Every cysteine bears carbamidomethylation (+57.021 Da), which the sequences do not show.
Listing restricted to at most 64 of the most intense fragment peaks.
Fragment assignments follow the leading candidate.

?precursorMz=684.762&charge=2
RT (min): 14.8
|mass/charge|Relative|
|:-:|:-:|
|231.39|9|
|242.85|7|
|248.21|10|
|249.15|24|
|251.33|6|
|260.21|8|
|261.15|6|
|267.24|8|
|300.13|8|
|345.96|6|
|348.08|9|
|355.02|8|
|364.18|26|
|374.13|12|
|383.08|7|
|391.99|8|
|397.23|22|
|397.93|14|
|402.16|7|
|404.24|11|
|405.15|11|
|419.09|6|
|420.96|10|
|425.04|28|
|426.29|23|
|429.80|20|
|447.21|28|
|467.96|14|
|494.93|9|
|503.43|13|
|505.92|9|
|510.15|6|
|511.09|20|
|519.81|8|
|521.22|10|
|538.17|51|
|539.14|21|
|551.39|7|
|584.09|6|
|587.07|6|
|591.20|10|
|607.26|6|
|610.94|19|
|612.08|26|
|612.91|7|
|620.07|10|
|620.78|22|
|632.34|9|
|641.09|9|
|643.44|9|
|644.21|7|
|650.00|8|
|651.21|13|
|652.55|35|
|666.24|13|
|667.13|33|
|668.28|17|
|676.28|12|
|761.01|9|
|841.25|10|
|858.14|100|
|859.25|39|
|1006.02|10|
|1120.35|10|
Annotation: b_2 249.15, b_3-H2O 345.96, b_3 364.18, y_3 404.24, y_8(2+) 429.80, y_9(2+) 503.43, b_4 511.09, y_8-NH3 841.25, y_8 858.14, y_8 13C 859.25, y_10 1120.35
Top hit: M(+15.99)TDM(+15.99)PGNGENDR (high, 99%)
Intensity explained: 29%; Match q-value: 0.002; Organism: Bacillus subtilis; Neutral mass: 1367.509 Da

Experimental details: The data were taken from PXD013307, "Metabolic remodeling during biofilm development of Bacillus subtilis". The sample was taken from Bacillus subtilis subsp. subtilis NCIB 3610 = ATCC 6051 = DSM 10. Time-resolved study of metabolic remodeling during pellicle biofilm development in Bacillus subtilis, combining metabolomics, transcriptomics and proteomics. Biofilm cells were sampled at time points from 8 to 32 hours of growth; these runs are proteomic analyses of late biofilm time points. Recorded for this sample: strain: NCIB 3610; material: pellicle biofilm cells; time: 28 h. Cleaved with trypsin. For these spectra the fragmentation method was HCD. Fragments were measured at unit resolution, so match them within 0.5 m/z.